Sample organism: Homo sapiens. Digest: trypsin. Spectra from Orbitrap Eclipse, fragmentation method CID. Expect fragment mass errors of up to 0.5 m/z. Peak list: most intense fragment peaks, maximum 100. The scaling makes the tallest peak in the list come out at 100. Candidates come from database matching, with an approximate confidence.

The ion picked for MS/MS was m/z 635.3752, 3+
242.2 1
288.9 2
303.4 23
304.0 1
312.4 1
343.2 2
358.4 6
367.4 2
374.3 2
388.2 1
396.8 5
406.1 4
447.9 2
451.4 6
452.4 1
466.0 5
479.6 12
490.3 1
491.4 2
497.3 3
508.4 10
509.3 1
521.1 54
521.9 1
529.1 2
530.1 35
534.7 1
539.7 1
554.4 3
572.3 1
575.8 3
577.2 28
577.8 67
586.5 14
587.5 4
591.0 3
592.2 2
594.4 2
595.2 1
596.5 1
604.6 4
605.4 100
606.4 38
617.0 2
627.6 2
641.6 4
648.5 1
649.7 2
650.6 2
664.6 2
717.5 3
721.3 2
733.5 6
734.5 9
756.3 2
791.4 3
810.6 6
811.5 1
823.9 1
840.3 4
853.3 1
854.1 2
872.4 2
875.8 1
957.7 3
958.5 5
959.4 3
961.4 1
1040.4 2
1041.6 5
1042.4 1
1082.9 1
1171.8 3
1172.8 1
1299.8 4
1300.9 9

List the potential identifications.
[TMTpro]-SIASFFTLQPGK[TMTpro]
Confidence: 99%

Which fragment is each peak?
- 605.4: y3
- 521.1: b7-18^2
- 606.4: y3 13C
- 530.1: b7^2
- 577.2: b8-18^2
- 303.4: y3^2
- 586.5: b8^2
- 479.6: b6^2
- 508.4: y2
- 733.5: y4
- 451.4: y1
- 810.6: b5
- 1299.8: b9
- 1171.8: b8
- 957.7: b6
- 650.6: b9^2
- 491.4: y2-17
- 811.5: b5 13C
- 452.4: y1 13C
- 1172.8: b8 13C
- 509.3: y2 13C